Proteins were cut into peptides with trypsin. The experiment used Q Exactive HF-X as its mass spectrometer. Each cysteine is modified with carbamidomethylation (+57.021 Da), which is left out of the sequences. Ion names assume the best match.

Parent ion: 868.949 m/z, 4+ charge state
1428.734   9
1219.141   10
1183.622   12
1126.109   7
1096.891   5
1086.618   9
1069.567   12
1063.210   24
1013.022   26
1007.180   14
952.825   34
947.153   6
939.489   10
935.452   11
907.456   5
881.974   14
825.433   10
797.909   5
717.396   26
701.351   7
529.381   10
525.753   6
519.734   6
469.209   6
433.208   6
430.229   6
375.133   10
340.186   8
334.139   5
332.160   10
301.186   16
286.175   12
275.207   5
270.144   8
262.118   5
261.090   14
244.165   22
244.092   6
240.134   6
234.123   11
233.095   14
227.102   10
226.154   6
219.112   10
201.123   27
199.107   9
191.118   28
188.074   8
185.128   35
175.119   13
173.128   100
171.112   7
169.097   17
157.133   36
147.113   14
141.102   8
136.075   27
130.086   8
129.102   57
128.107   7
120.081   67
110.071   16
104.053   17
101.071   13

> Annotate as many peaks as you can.
y(1) 175.119
y(4) 529.381
y(12)^2 717.396
y(14)^2 825.433
y(15)^2 881.974
y(16)^2 939.489
y(17)^2 1013.022
y(18)^2 1069.567
y(19)^2 1126.109
y(20)^2 1183.622
y(21)^2 1219.141
y(25)^2 1428.734
y(25)^3 952.825
y(26)^3 1007.180
y(28)^3 1063.210
y(29)^3 1096.891
b(2) 185.128
b(3) 286.175
a(2) 157.133
int PA-CO 141.102
int PA 169.097
int TP-CO 171.112
int TP 199.107
int TPA 270.144
int PAY 332.160
int TPAY 433.208
immonium H 110.071
immonium F 120.081
immonium Y 136.075

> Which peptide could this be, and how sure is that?
AITPAYPANHADIIFDITDGNLRDSFDIIKR
Certainty: 99%

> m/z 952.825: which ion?
Assignment for m/z 952.825: y(25)^3, i.e. the last 25 residues (PANHADIIFDITDGNLRDSFDIIKR), charge 3+.

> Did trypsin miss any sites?
2, C-terminal to R23 and K30.

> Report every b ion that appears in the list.
b2 and b3.

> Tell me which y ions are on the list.
y1, y4, y12, y14, y15, y16, y17, y18, y19, y20, y21, y25, y26, y28 and y29.